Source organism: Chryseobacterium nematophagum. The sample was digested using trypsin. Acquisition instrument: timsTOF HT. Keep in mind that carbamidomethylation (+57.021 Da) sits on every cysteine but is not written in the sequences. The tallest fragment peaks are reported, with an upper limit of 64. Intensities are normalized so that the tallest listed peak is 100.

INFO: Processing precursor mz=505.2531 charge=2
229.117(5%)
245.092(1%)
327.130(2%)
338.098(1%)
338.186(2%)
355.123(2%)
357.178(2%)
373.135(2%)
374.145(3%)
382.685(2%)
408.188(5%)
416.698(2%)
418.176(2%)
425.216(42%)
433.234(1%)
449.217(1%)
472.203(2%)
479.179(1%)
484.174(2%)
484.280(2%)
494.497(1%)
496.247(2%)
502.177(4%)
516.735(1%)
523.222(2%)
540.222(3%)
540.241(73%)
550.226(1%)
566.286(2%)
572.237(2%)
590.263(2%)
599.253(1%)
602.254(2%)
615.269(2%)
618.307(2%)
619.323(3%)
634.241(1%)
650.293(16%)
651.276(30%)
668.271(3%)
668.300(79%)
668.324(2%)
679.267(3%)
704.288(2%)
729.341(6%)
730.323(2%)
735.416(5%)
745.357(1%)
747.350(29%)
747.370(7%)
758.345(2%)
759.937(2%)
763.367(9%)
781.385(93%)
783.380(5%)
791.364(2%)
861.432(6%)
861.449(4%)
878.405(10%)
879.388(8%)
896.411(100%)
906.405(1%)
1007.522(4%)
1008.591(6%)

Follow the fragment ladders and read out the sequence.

Precursor record: m/z 505.2531 | charge 2+ | neutral mass 1008.492 Da.

y ladder, starting at 19.018 for water plus a proton, read from the C-terminus:
y2 338.186: +319.168 = a gap (could be R + Y, in either order)
y3 425.216: +87.030 = S
y4 540.241: +115.025 = D
y5 668.300: +128.059 = Q
y6 781.385: +113.085 = L/I
y7 896.411: +115.026 = D
The last y ion falls 113.09 short of MH+, which corresponds to L/I

Putting the steps together: LDLQDS<gap 319.168>. This is not a full sequence. Mass does not tell L from I, so L stands for either.

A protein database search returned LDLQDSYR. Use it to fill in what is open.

319.168: YR, 319.164 by calculation
The whole peptide comes to 1008.488 Da, against 1008.492 measured.

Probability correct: 99%
Interpreted peaks: 229.117 b2; 338.186 y2; 357.178 int(DLQ); 382.685 y6-NH3²⁺; 408.188 y3-NH3; 425.216 y3; 472.203 int(DLQD); 496.247 p-H2O²⁺; 540.241 y4; 650.293 y5-H2O; 651.276 y5-NH3; 668.300 y5; 763.367 y6-H2O; 781.385 y6; 878.405 y7-H2O; 879.388 y7-NH3; 896.411 y7